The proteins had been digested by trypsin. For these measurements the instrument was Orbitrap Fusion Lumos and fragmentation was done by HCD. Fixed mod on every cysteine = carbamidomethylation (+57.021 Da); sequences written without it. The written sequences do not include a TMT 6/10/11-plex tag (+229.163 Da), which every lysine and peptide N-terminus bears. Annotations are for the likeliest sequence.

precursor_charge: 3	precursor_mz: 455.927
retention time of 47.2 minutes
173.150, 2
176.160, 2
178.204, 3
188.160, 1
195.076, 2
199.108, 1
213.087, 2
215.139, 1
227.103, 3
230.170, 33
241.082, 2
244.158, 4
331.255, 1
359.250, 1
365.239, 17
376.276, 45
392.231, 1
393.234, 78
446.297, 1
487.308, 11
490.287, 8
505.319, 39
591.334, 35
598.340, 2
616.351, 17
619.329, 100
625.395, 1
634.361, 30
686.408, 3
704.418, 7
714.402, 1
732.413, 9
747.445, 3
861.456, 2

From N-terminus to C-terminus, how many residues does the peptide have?
It has 7 residues.

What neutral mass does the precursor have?
Neutral mass: 1364.759 Da; formula: (m/z − 1.00728) × 3.

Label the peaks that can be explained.
m/z 199.11: internal-PE-CO
m/z 227.10: internal-PE
m/z 230.17: cleaved tag
m/z 244.16: y2-H2O 2+
m/z 359.25: y1-NH3
m/z 365.24: a1
m/z 376.28: y1
m/z 393.23: b1
m/z 487.31: y2-H2O
m/z 490.29: b2
m/z 505.32: y2
m/z 591.33: a3
m/z 616.35: y3-H2O
m/z 619.33: b3
m/z 634.36: y3
m/z 704.42: a4
m/z 714.40: b4-H2O
m/z 732.41: b4
m/z 747.45: y4
m/z 861.46: b5

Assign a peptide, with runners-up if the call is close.
YPEIEEK (99%)

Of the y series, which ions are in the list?
y1, y2, y3 and y4.

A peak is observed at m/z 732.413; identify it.
Peak at m/z 732.413, assigned b4: the first 4 residues (YPEI), charge 1+.

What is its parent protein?
Cytochrome P450 2E1 (Cyp2e1, Q05421), residues 318 to 324.

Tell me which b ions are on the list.
b1, b2, b3, b4 and b5.